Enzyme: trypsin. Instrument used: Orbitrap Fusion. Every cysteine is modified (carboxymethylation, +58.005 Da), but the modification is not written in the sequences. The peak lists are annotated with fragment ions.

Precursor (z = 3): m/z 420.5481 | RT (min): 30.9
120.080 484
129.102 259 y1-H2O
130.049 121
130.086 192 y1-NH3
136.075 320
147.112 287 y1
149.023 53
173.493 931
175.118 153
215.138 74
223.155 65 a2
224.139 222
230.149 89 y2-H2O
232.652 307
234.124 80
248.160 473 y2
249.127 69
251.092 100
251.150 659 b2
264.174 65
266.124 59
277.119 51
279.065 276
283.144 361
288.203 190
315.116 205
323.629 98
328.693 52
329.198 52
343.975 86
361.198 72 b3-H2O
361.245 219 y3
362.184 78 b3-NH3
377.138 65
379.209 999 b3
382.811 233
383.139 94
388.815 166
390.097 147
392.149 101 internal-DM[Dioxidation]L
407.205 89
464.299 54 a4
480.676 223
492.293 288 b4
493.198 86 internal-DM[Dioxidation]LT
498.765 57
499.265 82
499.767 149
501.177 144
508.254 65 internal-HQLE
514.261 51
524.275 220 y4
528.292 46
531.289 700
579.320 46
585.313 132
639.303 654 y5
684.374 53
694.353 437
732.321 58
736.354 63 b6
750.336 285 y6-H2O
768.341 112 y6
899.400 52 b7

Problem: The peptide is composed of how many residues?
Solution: It has 10 residues.

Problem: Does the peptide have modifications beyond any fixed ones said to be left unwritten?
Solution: Yes, record dioxidation on M7.

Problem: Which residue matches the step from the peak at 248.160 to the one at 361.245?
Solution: The gap equals 113.085 and corresponds to leucine or isoleucine (L/I), which has a residue mass of 113.084.

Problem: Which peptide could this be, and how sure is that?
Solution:
1) LHQLEDM[Dioxidation]LTK (strong)

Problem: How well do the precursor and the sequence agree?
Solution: Expected m/z 420.5482; deviation -0.2 ppm.

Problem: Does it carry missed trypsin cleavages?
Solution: None present.

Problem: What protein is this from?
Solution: Alpha-1-antitrypsin (SERPINA1, P50447), residues 287 to 296; it is shared, with other genes numbering 1.

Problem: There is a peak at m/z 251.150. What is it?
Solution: m/z 251.150 represents b2, namely the first 2 residues (LH), charge 1+.